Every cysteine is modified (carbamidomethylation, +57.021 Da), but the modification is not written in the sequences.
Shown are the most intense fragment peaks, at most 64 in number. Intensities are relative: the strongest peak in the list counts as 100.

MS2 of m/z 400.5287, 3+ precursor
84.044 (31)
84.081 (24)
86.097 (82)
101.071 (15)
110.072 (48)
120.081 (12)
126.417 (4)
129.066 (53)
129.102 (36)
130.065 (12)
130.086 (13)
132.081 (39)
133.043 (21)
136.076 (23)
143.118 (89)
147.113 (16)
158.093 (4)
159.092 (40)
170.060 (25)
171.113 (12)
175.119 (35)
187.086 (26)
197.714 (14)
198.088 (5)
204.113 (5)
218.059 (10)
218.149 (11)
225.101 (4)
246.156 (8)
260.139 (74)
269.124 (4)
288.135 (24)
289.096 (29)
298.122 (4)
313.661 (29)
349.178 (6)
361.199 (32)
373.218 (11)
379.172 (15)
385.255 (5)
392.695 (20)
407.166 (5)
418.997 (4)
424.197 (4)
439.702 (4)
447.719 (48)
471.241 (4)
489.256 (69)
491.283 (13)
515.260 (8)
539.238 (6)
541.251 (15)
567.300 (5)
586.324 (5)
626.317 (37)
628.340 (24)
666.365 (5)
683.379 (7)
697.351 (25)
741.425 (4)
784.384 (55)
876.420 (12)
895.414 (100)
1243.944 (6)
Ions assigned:
| m/z | ion |
|---|---|
| 175.119 | y1+ |
| 361.199 | y2+ |
| 489.256 | y3+ |
| 626.317 | y4+ |
| 313.661 | y4++ |
| 697.351 | y5+ |
| 349.178 | y5++ |
| 784.384 | y6+ |
| 392.695 | y6++ |
| 288.135 | b2+ |
| 158.093 | y1-NH3+ |
| 895.414 | y7-NH3+ |
| 447.719 | y7-H2O++ |
| 541.251 | y8-NH3++ |
| 260.139 | a2+ |
| 84.044 | immonium Q-NH3 |
| 101.071 | immonium Q |
| 110.072 | immonium H |
| 159.092 | immonium W |
Top hit: TWQSAHQWR, probability 98%
PTMs: none | Chemical formula: C54H74N18O14 | Calculated mass: 1198.5632 Da | Mass error: +0.9 ppm | Share of listed intensity explained: 49% | Bonds covered: 7 of 8 | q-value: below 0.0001 | Protein's organism: Sordaria macrospora | Observed mass: 1198.564 Da

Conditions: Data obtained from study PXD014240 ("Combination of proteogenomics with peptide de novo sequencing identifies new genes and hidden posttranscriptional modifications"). organism=Sordaria macrospora. Mycelium ground in liquid nitrogen, buffer extraction, ethanol precipitation, trypsin or GluC digestion; fractionated peptides on Ultimate 3000 nanoLC with Q Exactive HF, or unfractionated on Orbitrap Fusion Lumos for label-free quantification and PRM; PEAKS searches. Conditions of this sample: strain: R19027 (wild type); genotype: wild type; genome: PRJNA391581; material: mycelium; time: 7 days; medium: BMM liquid medium; method: trypsin digestion, pH 8. Protease used: trypsin.